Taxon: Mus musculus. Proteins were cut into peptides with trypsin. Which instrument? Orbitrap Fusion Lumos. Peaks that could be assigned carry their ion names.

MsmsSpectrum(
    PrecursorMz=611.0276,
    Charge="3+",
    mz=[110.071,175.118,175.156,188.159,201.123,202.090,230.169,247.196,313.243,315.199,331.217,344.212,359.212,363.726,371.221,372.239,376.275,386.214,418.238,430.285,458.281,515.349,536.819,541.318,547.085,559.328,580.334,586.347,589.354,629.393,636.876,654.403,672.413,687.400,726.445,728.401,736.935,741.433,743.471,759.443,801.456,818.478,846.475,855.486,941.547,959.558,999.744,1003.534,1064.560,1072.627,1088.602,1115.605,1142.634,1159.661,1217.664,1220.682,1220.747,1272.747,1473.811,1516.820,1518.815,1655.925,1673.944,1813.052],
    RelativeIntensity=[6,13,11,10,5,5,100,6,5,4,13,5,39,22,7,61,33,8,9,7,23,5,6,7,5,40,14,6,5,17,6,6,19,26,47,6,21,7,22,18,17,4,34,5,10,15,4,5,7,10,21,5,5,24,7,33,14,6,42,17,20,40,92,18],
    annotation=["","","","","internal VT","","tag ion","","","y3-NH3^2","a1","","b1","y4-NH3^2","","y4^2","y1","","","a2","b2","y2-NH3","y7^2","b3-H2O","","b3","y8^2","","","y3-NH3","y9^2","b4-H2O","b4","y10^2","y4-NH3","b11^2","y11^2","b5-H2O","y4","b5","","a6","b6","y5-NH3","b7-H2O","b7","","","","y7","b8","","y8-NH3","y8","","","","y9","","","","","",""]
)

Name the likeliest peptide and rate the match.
{"[+229.1629]-EVTISSLEPNRK[+229.1629]": "secure, 99%"}